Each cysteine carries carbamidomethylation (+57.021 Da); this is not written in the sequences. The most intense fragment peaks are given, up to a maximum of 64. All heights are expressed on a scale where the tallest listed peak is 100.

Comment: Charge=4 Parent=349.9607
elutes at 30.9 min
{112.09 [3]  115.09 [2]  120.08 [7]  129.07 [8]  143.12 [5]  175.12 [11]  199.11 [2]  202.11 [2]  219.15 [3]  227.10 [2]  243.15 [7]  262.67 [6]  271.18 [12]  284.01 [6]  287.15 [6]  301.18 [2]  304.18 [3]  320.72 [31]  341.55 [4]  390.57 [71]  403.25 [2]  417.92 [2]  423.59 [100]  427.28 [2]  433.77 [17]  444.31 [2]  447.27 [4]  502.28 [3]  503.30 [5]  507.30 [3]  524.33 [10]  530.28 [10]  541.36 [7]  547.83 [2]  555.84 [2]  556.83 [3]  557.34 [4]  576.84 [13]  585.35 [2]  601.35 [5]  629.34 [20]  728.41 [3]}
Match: GAVFRPEVPLRR
Confidence: secure
Modified residues: none
Formula: C63H105N21O15
Monoisotopic mass: 1395.8099 Da
Precursor error: +2.7 ppm
Explained intensity: 81%
Cleavages seen: 9 of 11
Taxon: Homo sapiens
Fragment matches: 423.59 y10+++, 390.57 y9+++, 320.72 y5++, 433.77 y7++, 576.84 y9-NH3++, 271.18 y4++, 175.12 y1, 524.33 y4-NH3, 530.28 internal FRPE, 129.07 b2, 541.36 y4, 120.08 imm(F), 262.67 y4-NH3++, 503.30 y8-NH3++, 341.55 y8+++, 447.27 y11+++, 304.18 internal FR, 112.09 imm(R-NH3), 403.25 internal VFR, 227.10 internal PE, 427.28 y3-NH3, 444.31 y3, 585.35 y9++, 199.11 internal PE-CO

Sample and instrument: In terms of species, the sample is from Homo sapiens. The fragments were produced by HCD.